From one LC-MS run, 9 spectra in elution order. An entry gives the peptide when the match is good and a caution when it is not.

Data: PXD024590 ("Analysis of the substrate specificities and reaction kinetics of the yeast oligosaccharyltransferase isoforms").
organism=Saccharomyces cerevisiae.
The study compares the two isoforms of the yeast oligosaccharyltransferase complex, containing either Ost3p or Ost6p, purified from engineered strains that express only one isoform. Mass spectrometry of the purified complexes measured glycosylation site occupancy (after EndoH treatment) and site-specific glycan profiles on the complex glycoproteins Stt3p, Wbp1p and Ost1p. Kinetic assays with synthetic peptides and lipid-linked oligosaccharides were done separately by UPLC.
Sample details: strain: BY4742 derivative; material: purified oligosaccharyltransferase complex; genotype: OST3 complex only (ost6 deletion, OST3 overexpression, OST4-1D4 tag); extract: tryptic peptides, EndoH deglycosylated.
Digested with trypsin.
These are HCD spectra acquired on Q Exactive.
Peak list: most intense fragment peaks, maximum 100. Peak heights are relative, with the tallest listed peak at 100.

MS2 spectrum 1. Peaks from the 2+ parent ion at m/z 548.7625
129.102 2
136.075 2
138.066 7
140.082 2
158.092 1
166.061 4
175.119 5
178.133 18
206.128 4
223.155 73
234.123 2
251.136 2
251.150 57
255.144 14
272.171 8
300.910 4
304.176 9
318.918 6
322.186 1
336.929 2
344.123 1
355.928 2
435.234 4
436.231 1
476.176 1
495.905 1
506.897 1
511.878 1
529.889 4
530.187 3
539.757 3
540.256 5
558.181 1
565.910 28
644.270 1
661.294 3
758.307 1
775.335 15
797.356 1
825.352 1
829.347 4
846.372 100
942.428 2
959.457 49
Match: HLAND[Dehydrated]EYPR (prob. 0.70); alternatively HLANDE[Dehydrated]YPR (prob. 0.15)
Matched peaks, taking the likeliest candidate: y7 846.372, a2 223.155, b2 251.150, y8 959.457, y6 775.335, y2-17 255.144, b3-18 304.176, y2 272.171, y1 175.119, y3 435.234, y7-17 829.347, y5 661.294, precursor-18^2+ 539.757, immonium Y 136.075, y8-17 942.428, a7 797.356, b7 825.352, y6-17 758.307, b4 436.231, y1-17 158.092, b3 322.186

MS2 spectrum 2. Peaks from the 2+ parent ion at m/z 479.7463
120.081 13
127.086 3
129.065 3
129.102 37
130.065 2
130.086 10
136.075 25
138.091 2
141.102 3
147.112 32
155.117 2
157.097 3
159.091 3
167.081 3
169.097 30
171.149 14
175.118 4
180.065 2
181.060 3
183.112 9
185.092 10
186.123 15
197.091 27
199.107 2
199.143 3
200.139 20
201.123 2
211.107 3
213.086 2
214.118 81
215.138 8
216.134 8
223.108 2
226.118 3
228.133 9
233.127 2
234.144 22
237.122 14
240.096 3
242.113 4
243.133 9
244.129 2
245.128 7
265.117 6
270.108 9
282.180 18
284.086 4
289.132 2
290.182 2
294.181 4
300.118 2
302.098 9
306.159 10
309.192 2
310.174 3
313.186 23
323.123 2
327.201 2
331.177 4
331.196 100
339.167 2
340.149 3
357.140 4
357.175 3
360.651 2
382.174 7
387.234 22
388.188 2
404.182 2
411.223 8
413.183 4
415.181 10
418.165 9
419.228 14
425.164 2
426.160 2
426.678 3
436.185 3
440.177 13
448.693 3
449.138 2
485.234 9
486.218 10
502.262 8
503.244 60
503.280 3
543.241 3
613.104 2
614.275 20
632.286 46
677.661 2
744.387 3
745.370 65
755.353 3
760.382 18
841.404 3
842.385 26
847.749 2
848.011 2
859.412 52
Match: VNLED[Carbamidomethyl]PSK (prob. 0.75)
Matched peaks: y3 331.196, b2 214.118, y6 745.370, y4 503.244, y7 859.412, y5 632.286, y1-18 129.102, y1 147.112, b2-17 197.091, y7-17 842.385, y3-18 313.186, y2 234.144, int. NL-28 200.139, y5-18 614.275, a2 186.123, int. PS 185.092, int. LED[Carbamidomethyl] 415.181, y1-17 130.086, y4-17 486.218, y4-18 485.234, int. ED[Carbamidomethyl] 302.098, int. D[Carbamidomethyl]P 270.108, int. LE 243.133, int. NL 228.133, int. LE-28 215.138, y2-18 216.134, int. D[Carbamidomethyl]P-28 242.113, int. ED[Carbamidomethyl]-18 284.086, int. D[Carbamidomethyl]PS 357.140, int. PS-18 167.081, b3-17 310.174, int. PS-28 157.097, int. NLE 357.175, y7-18 841.404, b3 327.201, int. NLE-18 339.167, b3-18 309.192

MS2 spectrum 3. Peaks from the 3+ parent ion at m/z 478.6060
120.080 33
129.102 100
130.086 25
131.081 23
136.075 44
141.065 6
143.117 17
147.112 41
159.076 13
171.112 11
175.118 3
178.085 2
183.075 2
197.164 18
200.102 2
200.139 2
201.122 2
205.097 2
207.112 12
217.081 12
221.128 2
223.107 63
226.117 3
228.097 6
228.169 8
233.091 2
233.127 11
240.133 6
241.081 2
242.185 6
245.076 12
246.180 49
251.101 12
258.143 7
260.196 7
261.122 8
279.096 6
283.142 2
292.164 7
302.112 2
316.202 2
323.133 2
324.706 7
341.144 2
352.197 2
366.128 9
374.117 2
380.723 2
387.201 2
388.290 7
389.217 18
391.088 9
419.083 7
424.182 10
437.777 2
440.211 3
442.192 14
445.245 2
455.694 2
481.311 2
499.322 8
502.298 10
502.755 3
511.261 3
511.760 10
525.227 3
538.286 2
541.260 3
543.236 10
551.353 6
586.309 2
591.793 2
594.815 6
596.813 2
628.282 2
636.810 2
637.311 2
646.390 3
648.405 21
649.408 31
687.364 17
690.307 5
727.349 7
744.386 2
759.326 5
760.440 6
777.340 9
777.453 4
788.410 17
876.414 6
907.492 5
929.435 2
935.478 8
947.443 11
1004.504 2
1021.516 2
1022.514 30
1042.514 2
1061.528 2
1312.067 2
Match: KIGLSFTTD[Dehydrated]KDVK (prob. 0.45); alternatively KIGLSFTTDKD[Dehydrated]VK (prob. 0.40)
Matched peaks, taking the likeliest candidate: y1-18 129.102, y2 246.180, y1 147.112, immonium F 120.080, y9 1022.514, y1-17 130.086, y7 788.410, y6 687.364, int. TD[Dehydrated]KD 442.192, y9^2+ 511.760, y8 935.478, y2-18 228.169, b5 499.322, int. GLS 258.143, int. GLS-18 240.133, b11^2+ 594.815, b2 242.185, y9-18^2+ 502.755, int. D[Dehydrated]KDV 440.211, b6 646.390, int. D[Dehydrated]KD 341.144, y11^2+ 596.813, y9-18 1004.504, b5-18 481.311

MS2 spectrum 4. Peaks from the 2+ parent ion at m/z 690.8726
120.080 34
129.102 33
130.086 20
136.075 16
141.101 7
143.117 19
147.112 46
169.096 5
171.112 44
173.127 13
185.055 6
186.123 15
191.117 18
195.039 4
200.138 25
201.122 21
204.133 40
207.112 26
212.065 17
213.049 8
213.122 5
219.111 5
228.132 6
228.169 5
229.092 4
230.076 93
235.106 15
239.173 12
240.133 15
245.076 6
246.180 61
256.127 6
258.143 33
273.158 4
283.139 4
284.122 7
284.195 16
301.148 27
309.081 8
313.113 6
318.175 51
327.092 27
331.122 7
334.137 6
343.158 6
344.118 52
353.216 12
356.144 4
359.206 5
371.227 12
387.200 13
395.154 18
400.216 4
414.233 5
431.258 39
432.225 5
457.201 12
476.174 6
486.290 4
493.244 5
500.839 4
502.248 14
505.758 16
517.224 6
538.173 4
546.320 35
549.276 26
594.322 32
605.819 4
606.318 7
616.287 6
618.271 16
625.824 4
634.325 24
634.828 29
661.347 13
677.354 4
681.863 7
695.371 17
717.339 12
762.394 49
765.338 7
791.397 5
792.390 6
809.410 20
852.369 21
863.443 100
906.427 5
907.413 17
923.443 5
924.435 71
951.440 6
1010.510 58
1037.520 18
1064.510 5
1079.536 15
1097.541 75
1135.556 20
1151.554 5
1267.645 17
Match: IGLSFTTDK[Carbamidomethyl]DVK (prob. 0.40); alternatively IGLSFTTDKD[Carbamidomethyl]VK (prob. 0.35)
Matched peaks, taking the likeliest candidate: y7 863.443, y9 1097.541, y2 246.180, y8 1010.510, y6 762.394, y1 147.112, b2 171.112, y4 546.320, immonium F 120.080, y1-18 129.102, int. GLS 258.143, y11^2+ iso1 634.828, y9^2+ 549.276, y11^2+ 634.325, b10 1135.556, y1-17 130.086, a2 143.117, y11 1267.645, b3 284.195, y8^2+ 505.758, y9-18 1079.536, int. GLS-18 240.133, y5 661.347, b4-18 353.216, b4 371.227, precursor-18^2+ 681.863, int. TDK[Carbamidomethyl]D 517.224, y2-18 228.169, y7^2+ 432.225, y10^2+ 605.819, int. K[Carbamidomethyl]DV 400.216

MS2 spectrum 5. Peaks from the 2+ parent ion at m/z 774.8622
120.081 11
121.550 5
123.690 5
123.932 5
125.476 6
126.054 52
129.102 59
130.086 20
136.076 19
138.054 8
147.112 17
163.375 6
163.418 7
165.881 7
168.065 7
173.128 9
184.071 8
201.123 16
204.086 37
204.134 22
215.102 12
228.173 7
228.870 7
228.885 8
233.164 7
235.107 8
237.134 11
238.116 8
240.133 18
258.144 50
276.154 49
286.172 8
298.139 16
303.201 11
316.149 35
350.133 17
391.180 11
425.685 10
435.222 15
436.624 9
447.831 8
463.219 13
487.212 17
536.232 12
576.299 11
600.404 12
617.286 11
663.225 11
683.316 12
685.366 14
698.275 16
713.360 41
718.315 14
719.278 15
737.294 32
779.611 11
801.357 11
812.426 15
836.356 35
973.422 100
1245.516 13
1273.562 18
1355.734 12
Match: LSDFLHVSSGS[Formyl]DEK (prob. 0.30); alternatively LSDFLHVSS[Formyl]GSDEK (prob. 0.30); alternatively LSDFLHVS[Formyl]SGSDEK (prob. 0.30)
Matched peaks, taking the likeliest candidate: y9 973.422, y1-18 129.102, y2-18 258.144, y2 276.154, b6 713.360, y8 836.356, b3 316.149, y7 737.294, y1-17 130.086, b12 1273.562, y9^2+ 487.212, int. SDF 350.133, y1 147.112, b2 201.123, b3-18 298.139, b7 812.426, y7-18 719.278, a4 435.222, y13^2+ 718.315, a6 685.366, b4 463.219, int. HV 237.134, immonium F 120.081, y3 391.180, b5 576.299, y11^2+ 617.286, a2 173.128

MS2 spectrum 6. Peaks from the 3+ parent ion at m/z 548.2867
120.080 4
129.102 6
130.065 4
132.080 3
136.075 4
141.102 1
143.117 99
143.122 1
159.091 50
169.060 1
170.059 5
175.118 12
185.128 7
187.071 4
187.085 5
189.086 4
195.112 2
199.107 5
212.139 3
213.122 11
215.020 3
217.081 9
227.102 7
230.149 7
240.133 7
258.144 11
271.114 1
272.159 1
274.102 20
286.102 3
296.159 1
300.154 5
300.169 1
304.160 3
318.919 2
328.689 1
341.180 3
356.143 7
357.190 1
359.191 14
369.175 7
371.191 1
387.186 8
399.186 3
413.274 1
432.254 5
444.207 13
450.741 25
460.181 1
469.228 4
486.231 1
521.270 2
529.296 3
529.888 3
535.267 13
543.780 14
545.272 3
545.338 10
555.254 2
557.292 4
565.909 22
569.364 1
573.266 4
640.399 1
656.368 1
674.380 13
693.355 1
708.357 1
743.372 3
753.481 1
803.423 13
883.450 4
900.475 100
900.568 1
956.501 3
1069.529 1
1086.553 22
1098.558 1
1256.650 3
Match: [Carbamidomethyl]-ISEGIWPEEIKER (prob. 0.75)
Matched peaks: y7 900.475, a1 143.117, immonium W 159.091, y7^2+ 450.741, y8 1086.553, int. SEG 274.102, y8^2+ 543.780, a3 359.191, y5 674.380, b4 444.207, y6 803.423, y8-17^2+ 535.267, y1 175.118, b2 258.144, y4 545.338, int. SE 217.081, b3 387.186, a2 230.149, b2-18 240.133, b3-18 369.175, int. PEE 356.143, int. PE 227.102, y3 432.254, int. EGI 300.154, int. PE-28 199.107, int. PEEI 469.228, b5 557.292, int. SE-28 189.086, y7-17 883.450, int. EG 187.071, a5 529.296, y2 304.160, y10 1256.650, b6 743.372, y8-17 1069.529, int. EGIW 486.231, y5-18^2+ 328.689, y11^2+ 693.355, y5-18 656.368, int. IW 300.169, int. EG-18 169.060, int. GIW 357.190

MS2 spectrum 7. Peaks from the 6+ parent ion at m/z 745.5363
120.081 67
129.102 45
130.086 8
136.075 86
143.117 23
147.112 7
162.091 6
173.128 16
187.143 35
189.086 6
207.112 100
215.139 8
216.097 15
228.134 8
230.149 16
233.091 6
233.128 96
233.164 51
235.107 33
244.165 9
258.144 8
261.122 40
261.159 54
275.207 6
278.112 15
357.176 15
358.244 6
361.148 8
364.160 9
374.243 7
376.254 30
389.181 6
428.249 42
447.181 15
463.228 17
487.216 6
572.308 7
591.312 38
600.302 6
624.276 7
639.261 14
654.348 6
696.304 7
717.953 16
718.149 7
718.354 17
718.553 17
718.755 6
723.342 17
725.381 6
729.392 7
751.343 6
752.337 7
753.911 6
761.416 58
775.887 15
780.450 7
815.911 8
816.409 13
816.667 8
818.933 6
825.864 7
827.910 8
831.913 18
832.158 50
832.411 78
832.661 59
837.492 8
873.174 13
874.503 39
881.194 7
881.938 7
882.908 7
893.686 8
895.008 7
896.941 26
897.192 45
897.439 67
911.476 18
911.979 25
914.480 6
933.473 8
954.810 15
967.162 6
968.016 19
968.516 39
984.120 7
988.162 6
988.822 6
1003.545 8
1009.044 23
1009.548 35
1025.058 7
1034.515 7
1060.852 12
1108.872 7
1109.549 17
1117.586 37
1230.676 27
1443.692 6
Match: SFYNTVGIPYPEHVGM[Oxidation]SEEQHLLWETNRLPLSAYDTKK as its M+2 isotope (prob. 0.80); alternatively SFYN[Deamidated]TVGIPYPEHVGM[Oxidation]SEEQHLLWETNRLPLSAYDTKK as its M+1 isotope (prob. 0.05)
Matched peaks, taking the likeliest candidate: a2 207.112, immonium Y 136.075, immonium F 120.081, y1-18 129.102, y16^2+ iso1 968.516, b2 235.107, y3 376.254, y15^2+ iso1 911.979, y16^2+ 968.016, y15^2+ 911.476, int. PEHV 463.228, int. PYPEHV 723.342, y24^3+ 954.810, int. PEH 364.160, int. TVG 258.144, y1-17 130.086, int. PYPEH 624.276, y28^3+ 1108.872, y1 147.112, y5 654.348, y2 275.207, y6 725.381, y3-18 358.244, int. PYPE 487.216, b7-18 751.343, y13^2+ 753.911

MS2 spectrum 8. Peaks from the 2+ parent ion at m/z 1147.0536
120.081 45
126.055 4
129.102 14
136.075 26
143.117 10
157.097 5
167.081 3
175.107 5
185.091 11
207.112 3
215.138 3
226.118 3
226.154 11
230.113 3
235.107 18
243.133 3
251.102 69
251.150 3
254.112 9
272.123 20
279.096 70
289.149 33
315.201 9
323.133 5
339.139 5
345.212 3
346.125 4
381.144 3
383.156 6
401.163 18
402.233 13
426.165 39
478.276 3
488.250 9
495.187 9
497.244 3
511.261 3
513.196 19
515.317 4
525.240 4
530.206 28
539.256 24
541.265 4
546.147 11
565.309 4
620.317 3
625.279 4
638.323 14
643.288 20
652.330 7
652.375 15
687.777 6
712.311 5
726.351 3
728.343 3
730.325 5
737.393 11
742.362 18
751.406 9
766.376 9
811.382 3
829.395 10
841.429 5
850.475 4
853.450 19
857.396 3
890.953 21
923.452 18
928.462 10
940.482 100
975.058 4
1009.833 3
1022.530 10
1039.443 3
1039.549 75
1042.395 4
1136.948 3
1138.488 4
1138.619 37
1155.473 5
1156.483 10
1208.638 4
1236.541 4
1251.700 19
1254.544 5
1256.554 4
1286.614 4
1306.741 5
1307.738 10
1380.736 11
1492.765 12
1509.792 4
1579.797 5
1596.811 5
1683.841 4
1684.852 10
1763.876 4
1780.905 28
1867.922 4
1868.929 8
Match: unknown

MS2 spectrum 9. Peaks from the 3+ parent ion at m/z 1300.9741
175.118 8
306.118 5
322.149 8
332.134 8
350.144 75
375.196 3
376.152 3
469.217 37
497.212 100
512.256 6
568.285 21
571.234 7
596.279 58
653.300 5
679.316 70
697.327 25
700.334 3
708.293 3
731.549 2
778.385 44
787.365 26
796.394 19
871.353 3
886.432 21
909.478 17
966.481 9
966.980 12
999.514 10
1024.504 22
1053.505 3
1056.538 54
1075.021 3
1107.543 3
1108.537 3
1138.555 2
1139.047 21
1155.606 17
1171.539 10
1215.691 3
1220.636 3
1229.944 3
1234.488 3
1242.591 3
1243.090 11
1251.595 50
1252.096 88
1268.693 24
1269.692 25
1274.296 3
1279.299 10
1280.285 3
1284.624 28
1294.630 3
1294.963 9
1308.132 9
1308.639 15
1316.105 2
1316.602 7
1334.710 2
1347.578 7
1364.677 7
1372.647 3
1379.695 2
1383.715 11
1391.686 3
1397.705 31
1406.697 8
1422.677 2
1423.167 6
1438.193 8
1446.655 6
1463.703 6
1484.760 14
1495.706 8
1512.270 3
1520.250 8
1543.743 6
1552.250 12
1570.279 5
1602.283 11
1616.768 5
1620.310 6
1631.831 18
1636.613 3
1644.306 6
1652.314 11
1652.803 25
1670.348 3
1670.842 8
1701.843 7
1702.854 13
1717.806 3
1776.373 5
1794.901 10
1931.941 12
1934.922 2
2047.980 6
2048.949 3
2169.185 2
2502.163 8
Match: Q[Deamidated]THFVTVLDMLLPEGATDHYFTDLVGLVSTSHAER (prob. 0.85)
Matched peaks: b4-18 497.212, y23^2+ iso1 1252.096, b3-18 350.144, b5-18 596.279, y10 1056.538, y23^2+ 1251.595, y7 787.365, y12 iso1 1269.692, b6-18 697.327, y12 1268.693, b9-18 1024.504, y8 886.432, b7-18 796.394, y15 1631.831, y11 1155.606, b8-18 909.478, y24^2+ iso1 1308.639, y14 1484.760, y17^2+ iso1 966.980, y17 1931.941, y13 1383.715, y23-17^2+ 1243.090, y9 999.514, y16 1794.901, y17^2+ 966.481, precursor-18^3+ 1294.963, y24^2+ 1308.132, y23 2502.163, y1 175.118, int. PEGATD 571.234, y25^2+ 1364.677, y30^2+ 1644.306, y4 512.256, y6 700.334, y3 375.196, y23-18^2+ 1242.591, y21^2+ 1138.555